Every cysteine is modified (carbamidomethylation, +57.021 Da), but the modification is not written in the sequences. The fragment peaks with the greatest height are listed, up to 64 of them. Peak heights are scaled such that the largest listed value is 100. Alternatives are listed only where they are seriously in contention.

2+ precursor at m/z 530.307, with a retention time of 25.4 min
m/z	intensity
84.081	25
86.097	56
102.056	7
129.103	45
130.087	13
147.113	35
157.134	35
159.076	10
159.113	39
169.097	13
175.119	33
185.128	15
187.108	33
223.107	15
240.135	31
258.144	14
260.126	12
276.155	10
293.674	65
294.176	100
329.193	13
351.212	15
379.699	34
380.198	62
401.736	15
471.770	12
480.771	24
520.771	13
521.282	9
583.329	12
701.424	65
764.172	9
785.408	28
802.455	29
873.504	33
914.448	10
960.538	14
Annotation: 147.11 is y1+; 701.42 is y6+; 351.21 is y6++; 802.46 is y7+; 401.74 is y7++; 873.50 is y8+; 960.54 is y9+; 480.77 is y9++; 187.11 is b2+; 258.14 is b3+; 785.41 is b8+; 129.10 is y1-H2O+; 130.09 is y1-NH3+; 294.18 is y5-NH3++; 471.77 is y9-H2O++; 169.10 is b2-H2O+; 240.14 is b3-H2O+; 159.11 is a2+; 159.08 is int(SA); 260.13 is int(SAT); 84.08 is Imm-K-NH3; 102.06 is Imm-E
Candidate: VSATPETVKK
Chance of being right: 0.99
Modified residues: none
Intensity explained: 61%
Bonds covered: 6 of 9
Protein match: NAD(P) transhydrogenase subunit alpha part 1 (pntAA, Q14T74)
Location: 16-25
Measured neutral mass: 1058.599 Da
Residues the ladder does not order: P5-V8

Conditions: The sample material stems from Pseudomonas aeruginosa PAO1. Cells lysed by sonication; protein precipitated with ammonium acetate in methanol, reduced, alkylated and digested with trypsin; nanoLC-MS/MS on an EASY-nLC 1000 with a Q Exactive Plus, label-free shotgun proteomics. Conditions of this sample: strain: PAO1; material: cell lysate; medium: iron-starvation medium. Enzyme: trypsin.